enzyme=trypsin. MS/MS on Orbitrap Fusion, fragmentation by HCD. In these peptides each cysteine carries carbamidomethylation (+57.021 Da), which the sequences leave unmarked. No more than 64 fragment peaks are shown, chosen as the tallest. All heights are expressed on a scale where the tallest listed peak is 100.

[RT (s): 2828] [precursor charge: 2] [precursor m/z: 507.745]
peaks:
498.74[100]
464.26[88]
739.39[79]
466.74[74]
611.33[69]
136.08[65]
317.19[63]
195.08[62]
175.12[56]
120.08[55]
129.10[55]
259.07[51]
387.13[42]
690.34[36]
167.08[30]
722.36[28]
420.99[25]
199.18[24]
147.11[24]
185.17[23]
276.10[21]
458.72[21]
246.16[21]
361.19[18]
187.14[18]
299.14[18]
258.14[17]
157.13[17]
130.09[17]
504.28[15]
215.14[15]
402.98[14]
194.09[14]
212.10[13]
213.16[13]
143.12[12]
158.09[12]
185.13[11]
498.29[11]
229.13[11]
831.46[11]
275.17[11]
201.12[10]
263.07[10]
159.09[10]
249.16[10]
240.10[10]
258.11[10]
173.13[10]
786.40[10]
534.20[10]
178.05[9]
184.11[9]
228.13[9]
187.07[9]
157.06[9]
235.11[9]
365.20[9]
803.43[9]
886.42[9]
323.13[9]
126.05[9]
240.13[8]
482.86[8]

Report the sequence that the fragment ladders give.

A neutral mass of 1013.475 Da follows from the precursor at m/z 507.745 with charge 2+.

From the C-terminus, the y series, with water plus one proton (19.018) as its origin:
y1 175.12: +156.10 = R
y2 246.16: +71.04 = A
y3 317.19: +71.03 = A
y4 464.26: +147.07 = F
y5 611.33: +147.07 = F
y6 739.39: +128.06 = Q
y7 886.42: +147.03 = M(+15.99)
Gap from the last y ion to MH+: 128.06 = Q

The matched peptide reads QM(ox)QFFAAR and has a calculated mass of 1013.475 Da.

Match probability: 0.99
Peak identities:
* 120.08 = imm(F)
* 158.09 = y1-NH3+
* 175.12 = y1+
* 212.10 = b2-CH4SO+
* 229.13 = y2-NH3+
* 246.16 = y2+
* 259.07 = b2-NH3+
* 276.10 = b2+
* 317.19 = y3+
* 387.13 = b3-NH3+
* 464.26 = y4+
* 498.74 = prec-H2O++
* 534.20 = b4-NH3+
* 611.33 = y5+
* 722.36 = y6-NH3+
* 739.39 = y6+
* 886.42 = y7+